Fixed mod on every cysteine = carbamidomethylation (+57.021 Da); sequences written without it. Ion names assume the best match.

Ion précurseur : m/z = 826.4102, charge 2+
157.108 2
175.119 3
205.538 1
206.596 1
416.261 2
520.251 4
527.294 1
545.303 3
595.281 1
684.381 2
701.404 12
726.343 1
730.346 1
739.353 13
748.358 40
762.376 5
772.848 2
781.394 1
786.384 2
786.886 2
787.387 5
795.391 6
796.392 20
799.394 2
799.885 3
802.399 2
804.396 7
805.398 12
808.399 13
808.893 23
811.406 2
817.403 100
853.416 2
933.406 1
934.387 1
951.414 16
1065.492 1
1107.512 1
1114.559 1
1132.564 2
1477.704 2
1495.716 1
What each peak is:
175.119 y1 +R
416.261 y3 +IQ
545.303 y4 +E
701.404 y5 +R
1132.564 y10
1495.716 y13 +FSE
748.358 y13 2+
520.251 b4
951.414 b9
1107.512 b10 +R
1477.704 b13 +EIQ
739.353 b13 2+
157.108 y1-H2O
527.294 y4-H2O
684.381 y5-NH3
1114.559 y10-H2O
933.406 b9-H2O
934.387 b9-NH3
730.346 b13-H2O 2+
817.403 parent-H2O 2+
Proposed peptide: RFSEGTSADREIQR (confidence 90%)
Modifications: none | Elemental formula: C67H110N24O25 | Calculated monoisotopic mass: 1650.8074 Da | Error: -0.9 ppm | Explained intensity: 65% | Precursor neutral mass: 1650.806 Da | Residues the ladder does not order: F2-E4, G5-D9, I12-Q13

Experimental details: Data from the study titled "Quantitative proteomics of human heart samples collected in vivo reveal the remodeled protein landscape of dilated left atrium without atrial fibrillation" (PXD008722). The sample was prepared from Homo sapiens. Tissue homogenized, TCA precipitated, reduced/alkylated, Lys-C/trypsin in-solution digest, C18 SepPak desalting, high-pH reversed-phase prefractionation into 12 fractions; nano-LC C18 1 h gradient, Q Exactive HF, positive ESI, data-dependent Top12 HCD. Sample details: material: right atrium biopsy; clinical group: mitral valve regurgitation; fraction: 2. Protease: trypsin. Fragmentation mode: HCD.